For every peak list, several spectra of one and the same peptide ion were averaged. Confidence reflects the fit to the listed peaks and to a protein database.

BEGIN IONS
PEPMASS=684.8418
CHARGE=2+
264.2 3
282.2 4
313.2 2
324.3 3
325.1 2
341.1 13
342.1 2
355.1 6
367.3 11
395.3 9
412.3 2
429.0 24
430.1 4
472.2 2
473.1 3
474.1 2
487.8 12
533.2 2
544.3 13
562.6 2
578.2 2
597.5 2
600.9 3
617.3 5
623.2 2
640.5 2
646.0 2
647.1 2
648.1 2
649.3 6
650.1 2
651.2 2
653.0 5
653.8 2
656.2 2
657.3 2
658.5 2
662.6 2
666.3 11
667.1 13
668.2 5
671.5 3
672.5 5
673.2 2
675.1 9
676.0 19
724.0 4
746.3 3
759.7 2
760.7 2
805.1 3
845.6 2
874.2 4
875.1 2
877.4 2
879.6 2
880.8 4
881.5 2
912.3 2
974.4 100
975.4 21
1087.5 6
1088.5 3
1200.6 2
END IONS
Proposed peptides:
- APLIPMEHCTTR (99%)
Modifications: none
Chemical formula: C58H97N17O17S2
Calculated monoisotopic mass: 1367.6690 Da
From protein: SPARC (Sparc, P16975)
Taxon: Rattus norvegicus
Order taken from the database: P5-M6, H8-R12
Peaks accounted for:
* 617.3 = y(5)
* 746.3 = y(6)
* 974.4 = y(8)
* 487.8 = y(8)^2
* 1087.5 = y(9)
* 544.3 = y(9)^2
* 600.9 = y(10)^2
* 649.3 = y(11)^2
* 282.2 = b(3)
* 395.3 = b(4)
* 264.2 = b(3)-18
* 367.3 = a(4)
* 676.0 = prec-18^2
* 975.4 = y(8) M+1
* 1088.5 = y(9) M+1

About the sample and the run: In terms of species, the sample is from Rattus norvegicus. The data were collected using CID fragmentation. The fragment scans are low resolution (about ±0.5 m/z).